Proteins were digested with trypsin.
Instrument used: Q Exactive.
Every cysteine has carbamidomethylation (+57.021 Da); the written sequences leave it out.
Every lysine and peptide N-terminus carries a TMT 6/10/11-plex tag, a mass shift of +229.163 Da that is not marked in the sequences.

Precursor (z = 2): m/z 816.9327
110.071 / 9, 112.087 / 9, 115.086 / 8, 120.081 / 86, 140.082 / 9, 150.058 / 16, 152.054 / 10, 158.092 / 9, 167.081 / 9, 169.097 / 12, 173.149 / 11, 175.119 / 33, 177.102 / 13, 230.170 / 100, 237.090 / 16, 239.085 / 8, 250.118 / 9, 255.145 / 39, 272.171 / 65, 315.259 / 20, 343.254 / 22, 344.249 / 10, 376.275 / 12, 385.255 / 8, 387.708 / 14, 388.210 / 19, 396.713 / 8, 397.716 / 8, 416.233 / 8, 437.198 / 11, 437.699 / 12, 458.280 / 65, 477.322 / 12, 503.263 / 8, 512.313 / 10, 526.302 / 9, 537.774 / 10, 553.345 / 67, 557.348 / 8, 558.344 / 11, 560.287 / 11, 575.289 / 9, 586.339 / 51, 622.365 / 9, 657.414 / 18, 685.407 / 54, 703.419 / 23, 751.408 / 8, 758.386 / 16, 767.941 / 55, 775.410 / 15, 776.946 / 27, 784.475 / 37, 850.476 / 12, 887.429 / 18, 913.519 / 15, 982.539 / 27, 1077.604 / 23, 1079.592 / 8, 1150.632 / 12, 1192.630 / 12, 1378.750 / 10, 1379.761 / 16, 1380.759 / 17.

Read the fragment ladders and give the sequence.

The precursor at m/z 816.9327 with charge 2+ has a neutral mass of 1631.851 Da.

Take water plus a proton (19.018) as the start and read the y series from the C-terminus:
y1 175.119: +156.101 = R
y2 272.171: +97.052 = P
y3 385.255: +113.084 = L/I
y5 553.345: +168.090 = perhaps A + P (order unknown)
Final y -> MH+: 1079.51 = an open gap

b ions read from the N-terminal end; the starting point is a proton (1.007):
b1 343.254: +342.247 = L/I with the terminal +229.16
b2 458.280: +115.026 = D
b3 586.339: +128.059 = Q
b4 685.407: +99.068 = V
b5 784.475: +99.068 = V
b6 913.519: +129.044 = E

Given the precursor mass, the b ion at 913.519 and the y ion at 553.345 break bonds that are 167.00 apart: S(+79.97)

Partial sequence: LDQVVES(ph)(168.090 Da)LPR. Mass does not tell L from I, so L stands for either.

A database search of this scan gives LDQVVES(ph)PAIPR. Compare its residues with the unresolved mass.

168.090 = PA (calculated 168.090)
Total: 1631.849 Da calculated, 1631.851 Da from the precursor.

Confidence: 0.99
Fragment matches: Imm-R-NH3 at 112.09, y1-NH3 at 158.09, internal PA at 169.10, y1 at 175.12, cleaved tag at 230.17, y2-NH3 at 255.15, y2 at 272.17, a1 at 315.26, b1 at 343.25, y3 at 385.26, b2 at 458.28, y5 at 553.35, a3 at 558.34, b3 at 586.34, y6-H3PO4 at 622.37, a4 at 657.41, b4 at 685.41, y7-H3PO4 at 751.41, precursor-H3PO4^2 at 767.94, b5 at 784.48, y8-H3PO4 at 850.48, b6 at 913.52, b7-H3PO4 at 982.54, y10-H3PO4 at 1077.60, b8-H3PO4 at 1079.59, b9-H3PO4 at 1150.63, y11-H3PO4 at 1192.63